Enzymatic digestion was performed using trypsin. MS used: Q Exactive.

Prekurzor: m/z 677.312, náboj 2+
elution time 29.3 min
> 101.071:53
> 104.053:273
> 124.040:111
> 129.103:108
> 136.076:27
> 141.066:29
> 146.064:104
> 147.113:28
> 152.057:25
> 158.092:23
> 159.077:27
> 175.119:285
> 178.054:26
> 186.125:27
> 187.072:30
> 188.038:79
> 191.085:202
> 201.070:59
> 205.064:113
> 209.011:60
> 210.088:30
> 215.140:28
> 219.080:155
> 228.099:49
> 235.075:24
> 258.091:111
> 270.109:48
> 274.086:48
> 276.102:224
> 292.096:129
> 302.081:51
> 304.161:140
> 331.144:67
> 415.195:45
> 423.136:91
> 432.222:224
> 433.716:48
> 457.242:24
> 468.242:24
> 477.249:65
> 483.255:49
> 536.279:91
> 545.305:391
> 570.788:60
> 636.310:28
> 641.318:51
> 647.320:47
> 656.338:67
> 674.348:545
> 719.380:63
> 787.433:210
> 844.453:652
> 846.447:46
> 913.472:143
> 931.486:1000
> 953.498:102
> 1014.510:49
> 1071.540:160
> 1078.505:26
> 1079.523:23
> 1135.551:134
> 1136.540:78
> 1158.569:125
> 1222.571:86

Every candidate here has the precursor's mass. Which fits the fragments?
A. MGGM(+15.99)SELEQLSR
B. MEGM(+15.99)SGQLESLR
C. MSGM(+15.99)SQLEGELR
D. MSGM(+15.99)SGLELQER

D = MSGM(+15.99)SGLELQER. Counting the matched b and y ions gives 2 for A, 2 for B, 9 for C and 13 for D.

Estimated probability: 0.99
Fragment annotation: {"931.486": "y_8", "844.453": "y_7", "674.348": "y_5", "545.305": "y_4", "175.119": "y_1", "104.053": "imm M", "432.222": "y_3", "276.102": "b_3", "787.433": "y_6", "191.085": "a_2", "1071.540": "y_10-CH4SO", "219.080": "b_2", "913.472": "y_8-H2O", "304.161": "y_2", "1135.551": "y_10", "292.096": "internal SGM(+15.99)", "1158.569": "y_11-CH4SO", "205.064": "internal GM(+15.99)", "258.091": "b_3-H2O", "423.136": "b_4", "1222.571": "y_11", "656.338": "y_5-H2O", "201.070": "b_2-H2O", "101.071": "imm Q", "274.086": "internal SGM(+15.99)-H2O", "415.195": "y_3-NH3", "457.242": "y_8-H2O^2+", "235.075": "internal M(+15.99)S", "158.092": "y_1-NH3"}